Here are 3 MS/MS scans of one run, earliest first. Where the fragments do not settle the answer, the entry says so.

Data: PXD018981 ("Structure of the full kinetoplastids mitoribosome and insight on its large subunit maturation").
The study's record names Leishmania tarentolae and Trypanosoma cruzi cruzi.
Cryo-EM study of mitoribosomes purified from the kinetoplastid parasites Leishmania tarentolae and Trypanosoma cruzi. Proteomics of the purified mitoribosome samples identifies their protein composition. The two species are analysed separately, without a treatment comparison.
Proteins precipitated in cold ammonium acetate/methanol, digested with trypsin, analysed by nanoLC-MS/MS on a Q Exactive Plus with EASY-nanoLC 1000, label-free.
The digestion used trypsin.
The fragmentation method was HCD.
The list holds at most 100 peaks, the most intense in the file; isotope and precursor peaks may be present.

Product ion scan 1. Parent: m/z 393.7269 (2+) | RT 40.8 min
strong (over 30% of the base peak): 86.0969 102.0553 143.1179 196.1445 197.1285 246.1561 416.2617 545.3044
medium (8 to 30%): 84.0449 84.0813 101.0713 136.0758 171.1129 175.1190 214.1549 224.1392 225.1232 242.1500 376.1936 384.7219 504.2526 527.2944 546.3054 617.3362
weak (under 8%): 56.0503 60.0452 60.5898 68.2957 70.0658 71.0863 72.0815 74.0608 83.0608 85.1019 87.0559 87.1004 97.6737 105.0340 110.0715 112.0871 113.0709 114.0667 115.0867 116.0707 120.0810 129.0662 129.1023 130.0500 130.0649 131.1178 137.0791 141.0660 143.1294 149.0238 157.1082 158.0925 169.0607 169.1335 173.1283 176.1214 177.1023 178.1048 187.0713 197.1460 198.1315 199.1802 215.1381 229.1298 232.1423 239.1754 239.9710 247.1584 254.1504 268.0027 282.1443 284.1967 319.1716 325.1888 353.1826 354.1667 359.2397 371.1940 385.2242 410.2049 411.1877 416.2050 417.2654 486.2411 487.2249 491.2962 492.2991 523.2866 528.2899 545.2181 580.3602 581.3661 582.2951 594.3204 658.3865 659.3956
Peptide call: QLEGIAR 98%
Modifications: none
Annotated peaks:
84.0449	immonium E-H2O
86.0969	immonium L/I
87.1004	immonium L/I isotope
101.0713	a1
102.0553	immonium E
112.0871	immonium R-NH3
143.1179	int(GI-CO)
157.1082	y1-H2O
158.0925	y1-NH3
169.0607	int(EG-H2O)
171.1129	int(GI)
175.1190	y1
176.1214	y1 isotope
187.0713	int(EG)
214.1549	a2
224.1392	b2-H2O
225.1232	b2-NH3
229.1298	y2-NH3
242.1500	b2
246.1561	y2
247.1584	y2 isotope
353.1826	b3-H2O
354.1667	b3-NH3
359.2397	y3
371.1940	b3
384.7219	parent-H2O++
385.2242	parent-H2O++ isotope
410.2049	b4-H2O
411.1877	b4-NH3
416.2617	y4
417.2654	y4 isotope
523.2866	b5-H2O
527.2944	y5-H2O
545.3044	y5
546.3054	y5 isotope
594.3204	b6-H2O
658.3865	y6
659.3956	y6 isotope

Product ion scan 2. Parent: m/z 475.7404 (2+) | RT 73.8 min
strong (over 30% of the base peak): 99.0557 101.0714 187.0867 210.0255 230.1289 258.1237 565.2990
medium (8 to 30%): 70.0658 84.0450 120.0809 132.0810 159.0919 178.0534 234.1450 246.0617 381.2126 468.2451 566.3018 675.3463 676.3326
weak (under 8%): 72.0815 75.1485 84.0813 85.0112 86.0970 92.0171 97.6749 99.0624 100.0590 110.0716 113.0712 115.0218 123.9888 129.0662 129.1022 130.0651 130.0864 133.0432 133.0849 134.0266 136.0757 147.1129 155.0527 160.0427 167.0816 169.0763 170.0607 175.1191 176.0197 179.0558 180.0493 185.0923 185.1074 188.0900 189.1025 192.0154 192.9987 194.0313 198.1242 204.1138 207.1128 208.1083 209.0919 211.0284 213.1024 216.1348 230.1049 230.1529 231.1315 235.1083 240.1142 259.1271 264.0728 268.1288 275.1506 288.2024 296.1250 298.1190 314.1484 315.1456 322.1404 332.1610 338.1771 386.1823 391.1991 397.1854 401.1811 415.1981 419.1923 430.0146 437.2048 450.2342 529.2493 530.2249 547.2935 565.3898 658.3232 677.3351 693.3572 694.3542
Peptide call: no reliable match

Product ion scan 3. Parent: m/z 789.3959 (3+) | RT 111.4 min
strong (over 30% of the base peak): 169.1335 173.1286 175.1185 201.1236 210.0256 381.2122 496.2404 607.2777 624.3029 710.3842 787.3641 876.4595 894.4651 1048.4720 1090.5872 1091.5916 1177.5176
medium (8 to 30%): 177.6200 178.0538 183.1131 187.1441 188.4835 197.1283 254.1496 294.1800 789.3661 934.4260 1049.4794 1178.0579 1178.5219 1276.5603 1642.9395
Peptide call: not identified